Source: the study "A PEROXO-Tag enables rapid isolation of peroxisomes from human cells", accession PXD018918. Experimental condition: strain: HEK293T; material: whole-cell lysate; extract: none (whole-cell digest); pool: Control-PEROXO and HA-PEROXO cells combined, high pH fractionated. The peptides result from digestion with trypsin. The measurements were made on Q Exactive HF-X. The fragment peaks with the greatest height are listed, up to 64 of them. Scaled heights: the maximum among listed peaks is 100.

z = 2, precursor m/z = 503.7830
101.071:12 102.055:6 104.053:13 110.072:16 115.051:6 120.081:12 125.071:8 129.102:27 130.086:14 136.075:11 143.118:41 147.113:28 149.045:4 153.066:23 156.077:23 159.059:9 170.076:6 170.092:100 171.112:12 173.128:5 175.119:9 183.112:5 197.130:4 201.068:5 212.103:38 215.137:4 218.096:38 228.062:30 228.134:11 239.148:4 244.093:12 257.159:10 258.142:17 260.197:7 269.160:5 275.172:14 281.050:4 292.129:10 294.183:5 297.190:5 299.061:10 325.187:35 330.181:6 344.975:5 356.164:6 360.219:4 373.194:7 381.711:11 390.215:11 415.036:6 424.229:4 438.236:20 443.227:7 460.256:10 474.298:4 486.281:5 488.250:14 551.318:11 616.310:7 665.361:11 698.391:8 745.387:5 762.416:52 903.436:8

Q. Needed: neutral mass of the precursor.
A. 1005.551 Da. Working: subtract the proton mass 1.00728 from the m/z, then multiply by 2.

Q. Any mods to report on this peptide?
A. The answer is no.

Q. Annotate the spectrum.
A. 147.113 [y1], 129.102 [y1-H2O], 438.236 [y3], 258.142 [y2-NH3], 275.172 [y2], 130.086 [y1-NH3], 101.071 [imm. Q], 244.093 [b3], 551.318 [y4], 136.075 [imm. Y], 257.159 [y2-H2O], 102.055 [imm. E], 115.051 [b2]

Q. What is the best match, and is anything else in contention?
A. GGEIVLYQK
Reliability: 99%
Competing matches: -